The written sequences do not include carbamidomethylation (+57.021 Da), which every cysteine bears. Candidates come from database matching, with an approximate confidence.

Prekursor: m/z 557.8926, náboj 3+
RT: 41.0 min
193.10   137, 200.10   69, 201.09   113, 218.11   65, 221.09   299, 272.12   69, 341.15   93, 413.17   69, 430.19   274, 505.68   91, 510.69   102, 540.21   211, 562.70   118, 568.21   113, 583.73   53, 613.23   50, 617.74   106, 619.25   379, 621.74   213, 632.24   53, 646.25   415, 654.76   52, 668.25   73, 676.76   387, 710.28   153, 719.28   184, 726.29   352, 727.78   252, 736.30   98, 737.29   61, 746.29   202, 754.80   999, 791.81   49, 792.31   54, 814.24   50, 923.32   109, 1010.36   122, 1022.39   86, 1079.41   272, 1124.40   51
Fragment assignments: 218.11 y2 +QA, 430.19 y4 +PD, 814.24 y7 +CAD[Cation:Ca], 1010.36 y9 +PV, 1124.40 y10 +N, 221.09 b2 +YG, 200.10 y2-H2O, 201.09 y2-NH3, 413.17 y4-NH3, 193.10 a2
Candidate: YGVDINPVCADPDQA plus a calcium ion in place of two protons (+37.947 Da), site not determined [uncertain, 40%]
Precursor neutral mass: 1670.656 Da

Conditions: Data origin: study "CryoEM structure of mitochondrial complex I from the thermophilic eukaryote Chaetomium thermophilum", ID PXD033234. Biological source: Thermochaetoides thermophila. Recorded for this sample: material: purified mitochondrial complex I. Cleavage enzyme: trypsin. The spectra come from Orbitrap Fusion Lumos, and fragmentation was by HCD.